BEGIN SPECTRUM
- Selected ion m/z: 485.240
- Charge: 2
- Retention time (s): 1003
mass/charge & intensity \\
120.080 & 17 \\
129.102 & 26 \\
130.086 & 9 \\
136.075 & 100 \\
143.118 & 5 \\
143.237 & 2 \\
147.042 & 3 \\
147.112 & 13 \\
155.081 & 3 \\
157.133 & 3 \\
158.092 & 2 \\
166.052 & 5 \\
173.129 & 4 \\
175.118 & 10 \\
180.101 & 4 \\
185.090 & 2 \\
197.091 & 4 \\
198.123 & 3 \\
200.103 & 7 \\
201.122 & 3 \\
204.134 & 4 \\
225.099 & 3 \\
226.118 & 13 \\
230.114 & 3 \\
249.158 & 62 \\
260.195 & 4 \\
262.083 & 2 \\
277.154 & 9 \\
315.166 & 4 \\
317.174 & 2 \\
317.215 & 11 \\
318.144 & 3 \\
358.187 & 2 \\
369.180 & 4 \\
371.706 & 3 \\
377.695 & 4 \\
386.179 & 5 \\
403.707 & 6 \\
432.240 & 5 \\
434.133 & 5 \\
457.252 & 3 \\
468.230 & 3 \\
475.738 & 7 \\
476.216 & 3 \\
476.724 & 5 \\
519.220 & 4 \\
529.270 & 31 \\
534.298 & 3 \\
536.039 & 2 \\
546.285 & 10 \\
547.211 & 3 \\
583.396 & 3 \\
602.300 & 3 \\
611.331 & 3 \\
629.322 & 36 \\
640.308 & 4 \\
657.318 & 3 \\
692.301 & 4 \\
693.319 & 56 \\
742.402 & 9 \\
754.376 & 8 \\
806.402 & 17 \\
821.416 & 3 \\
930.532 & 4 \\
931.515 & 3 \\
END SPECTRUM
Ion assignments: y1 147.112, y2 260.195, y3 317.215, y4 432.240, y5 546.285, y6 693.319, y7 806.402, y7 2+ 403.707, b2 277.154, y1-H2O 129.102, y1-NH3 130.086, y6-CH4SO 629.322, y7-CH4SO 742.402, y7-CH4SO 2+ 371.706, a2 249.158, prec-NH3 2+ 476.724, int(M[Oxidation]N) 262.083, int(M[Oxidation]NDG) 434.133, Y immonium 136.075
Potential peptides:
1. YIM[Oxidation]NDGIK | confident
Mods: oxidation on M3; From protein: Probable glutamine--tRNA ligase (qars-1, O62431); Residues: 72-79; Protein's organism: Caenorhabditis elegans

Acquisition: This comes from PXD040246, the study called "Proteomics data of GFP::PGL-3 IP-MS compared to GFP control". Taxon: Caenorhabditis elegans. Protein cleavage by trypsin. MS2 spectra: HCD, acquired on Orbitrap Exploris 480.